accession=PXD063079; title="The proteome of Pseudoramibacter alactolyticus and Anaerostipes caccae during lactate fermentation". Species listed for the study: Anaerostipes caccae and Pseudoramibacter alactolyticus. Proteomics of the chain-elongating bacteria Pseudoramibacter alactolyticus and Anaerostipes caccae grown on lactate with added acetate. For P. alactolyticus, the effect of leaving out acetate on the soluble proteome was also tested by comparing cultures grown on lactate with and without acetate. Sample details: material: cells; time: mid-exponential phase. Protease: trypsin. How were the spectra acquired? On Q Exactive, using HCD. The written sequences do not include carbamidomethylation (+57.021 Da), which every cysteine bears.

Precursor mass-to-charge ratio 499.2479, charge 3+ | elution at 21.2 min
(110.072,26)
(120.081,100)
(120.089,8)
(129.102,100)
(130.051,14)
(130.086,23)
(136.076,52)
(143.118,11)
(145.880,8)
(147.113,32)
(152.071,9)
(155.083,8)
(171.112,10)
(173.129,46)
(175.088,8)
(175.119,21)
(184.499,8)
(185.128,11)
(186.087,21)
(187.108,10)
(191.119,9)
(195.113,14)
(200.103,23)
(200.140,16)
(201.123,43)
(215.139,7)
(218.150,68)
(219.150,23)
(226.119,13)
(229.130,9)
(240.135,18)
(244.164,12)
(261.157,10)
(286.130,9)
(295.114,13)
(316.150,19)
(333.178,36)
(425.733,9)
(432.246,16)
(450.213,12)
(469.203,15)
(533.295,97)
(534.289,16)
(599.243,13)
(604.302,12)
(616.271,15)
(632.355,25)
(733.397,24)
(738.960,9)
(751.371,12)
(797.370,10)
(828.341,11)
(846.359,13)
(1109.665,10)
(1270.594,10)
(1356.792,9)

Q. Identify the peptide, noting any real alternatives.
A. EKDNFETVTVDAK (prob. 0.99)

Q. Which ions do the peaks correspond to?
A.
- imm F, 120.08
- y1-H2O+, 129.10
- y1-NH3+, 130.09
- y1+, 147.11
- y2-H2O+, 200.14
- y2-NH3+, 201.12
- y2+, 218.15
- b2-H2O+, 240.14
- y3-NH3+, 316.15
- y3+, 333.18
- y4+, 432.25
- b4-H2O+, 469.20
- y5+, 533.30
- b5-H2O+, 616.27
- y6+, 632.36
- b7-H2O+, 846.36